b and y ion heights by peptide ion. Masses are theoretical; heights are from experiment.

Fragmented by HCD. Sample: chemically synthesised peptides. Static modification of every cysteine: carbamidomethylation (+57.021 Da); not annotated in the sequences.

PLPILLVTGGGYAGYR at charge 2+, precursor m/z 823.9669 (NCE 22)
[175.119, 4] "y1+"; [211.144, 19] "b2+"; [308.197, 3] "b3+"; [338.182, 1] "y2+"; [395.204, 8] "y3+";
[421.281, 11] "b4+"; [466.241, 6] "y4+"; [534.365, 21] "b5+"; [629.304, 5] "y5+"; [647.449, 33] "b6+";
[686.326, 8] "y6+"; [718.898, 100] "y14++"; [743.347, 17] "y7+"; [746.517, 32] "b7+"; [775.440, 5] "y15++";
[800.369, 49] "y8+"; [847.565, 28] "b8+"; [901.416, 56] "y9+"; [904.587, 8] "b9+"; [961.608, 4] "b10+";
[1000.485, 39] "y10+"; [1018.630, 3] "b11+"; [1113.569, 26] "y11+"; [1181.693, 3] "b12+"; [1226.653, 11] "y12+";
[1252.730, 3] "b13+"; [1339.737, 2] "y13+"; [1436.790, 17] "y14+"; [1472.815, 1] "b15+"

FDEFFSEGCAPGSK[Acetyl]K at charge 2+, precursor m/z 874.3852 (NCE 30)
[147.113, 7] "y1+"; [263.103, 42] "b2+"; [317.218, 10] "y2+"; [392.145, 57] "b3+"; [404.250, 8] "y3+";
[461.272, 7] "y4+"; [539.214, 17] "b4+"; [558.325, 100] "y5+"; [629.362, 16] "y6+"; [789.392, 7] "y7+";
[846.414, 39] "y8+"; [975.456, 17] "y9+"; [1062.488, 49] "y10+"; [1209.557, 30] "y11+"; [1356.625, 7] "y12+"

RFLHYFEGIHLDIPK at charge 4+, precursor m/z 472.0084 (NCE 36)
[147.113, 26] "y1+"; [244.166, 91] "y2+"; [277.664, 46] "b4++"; [304.177, 13] "b2+"; [357.250, 12] "y3+";
[359.195, 30] "b5++"; [361.713, 8] "y6++"; [417.261, 82] "b3+"; [432.729, 16] "b6++"; [434.224, 14] "b10+++";
[446.766, 2] "y8++"; [472.277, 16] "y4+"; [497.251, 13] "b7++"; [510.261, 70] "b12+++"; [511.287, 6] "y9++";
[525.761, 69] "b8++"; [554.320, 100] "b4+"; [582.303, 10] "b9++"; [584.822, 2] "y10++"; [585.361, 11] "y5+";
[650.833, 11] "b10++"; [717.383, 19] "b5+"; [722.420, 7] "y6+"; [764.888, 16] "b12++"; [864.452, 5] "b6+";
[892.525, 2] "y8+"; [993.494, 2] "b7+"; [1021.568, 4] "y9+"; [1050.516, 21] "b8+"; [1163.600, 13] "b9+"

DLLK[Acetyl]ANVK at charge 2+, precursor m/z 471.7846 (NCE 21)
[147.113, 9] "y1+"; [229.118, 75] "b2+"; [246.181, 3] "y2+"; [301.187, 2] "y5++"; [342.202, 18] "b3+";
[357.729, 99] "y6++"; [360.224, 9] "y3+"; [414.271, 9] "y7++"; [431.261, 45] "y4+"; [512.308, 10] "b4+";
[583.345, 3] "b5+"; [601.367, 96] "y5+"; [714.451, 100] "y6+"; [796.456, 4] "b7+"